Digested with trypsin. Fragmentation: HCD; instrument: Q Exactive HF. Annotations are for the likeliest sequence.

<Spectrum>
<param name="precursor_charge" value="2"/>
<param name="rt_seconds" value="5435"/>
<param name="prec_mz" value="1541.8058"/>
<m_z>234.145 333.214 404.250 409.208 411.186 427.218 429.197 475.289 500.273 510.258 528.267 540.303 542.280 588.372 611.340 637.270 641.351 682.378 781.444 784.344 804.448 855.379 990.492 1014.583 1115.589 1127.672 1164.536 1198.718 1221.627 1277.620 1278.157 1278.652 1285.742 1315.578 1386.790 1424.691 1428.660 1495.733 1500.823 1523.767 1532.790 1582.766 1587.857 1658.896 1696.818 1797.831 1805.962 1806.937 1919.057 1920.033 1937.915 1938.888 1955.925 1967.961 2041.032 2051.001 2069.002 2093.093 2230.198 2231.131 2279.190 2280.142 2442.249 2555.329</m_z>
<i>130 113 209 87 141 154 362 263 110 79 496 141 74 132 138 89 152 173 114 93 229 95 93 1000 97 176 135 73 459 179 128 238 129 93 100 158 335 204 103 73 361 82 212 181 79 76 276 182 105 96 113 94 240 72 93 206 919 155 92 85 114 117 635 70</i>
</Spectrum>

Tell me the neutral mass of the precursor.
Mass (neutral) 3081.597 Da, computed as (m/z − 1.00728) × 2.

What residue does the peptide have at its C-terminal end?
That is lysine (K).

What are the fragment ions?
234.15 [y2]; 333.21 [y3]; 404.25 [y4]; 475.29 [y5]; 588.37 [y6]; 804.45 [y8]; 1014.58 [y10]; 1127.67 [y11]; 1198.72 [y12]; 1285.74 [y13]; 1386.79 [y14]; 1500.82 [y15]; 1587.86 [y16]; 1658.90 [y17]; 1805.96 [y18]; 1919.06 [y19]; 2093.09 [y20]; 1115.59 [y21++]; 2442.25 [y23]; 1221.63 [y23++]; 2555.33 [y24]; 1278.16 [y24++]; 429.20 [b4]; 528.27 [b5]; 641.35 [b6]; 990.49 [b9]; 1164.54 [b10]; 1277.62 [b11]; 1424.69 [b12]; 1495.73 [b13]; 1582.77 [b14]; 1696.82 [b15]; 1797.83 [b16]; 1955.93 [b18]; 2069.00 [b19]; 411.19 [b4-H2O]; 510.26 [b5-H2O]; 1937.92 [b18-H2O]; 1938.89 [b18-NH3]; 2051.00 [b19-H2O]; 500.27 [a5]; 1532.79 [prec-H2O++]; 427.22 [int. PISE]; 540.30 [int. PISEI]; 611.34 [int. PISEIA]; 784.34 [int. PDHC[+71.0371]IF]; 1278.65 [y24++ M+1]

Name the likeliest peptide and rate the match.
EVEAVIPDHC[+71.0371]IFASNTSALPISEIAAVSK
Conf.: fairly confident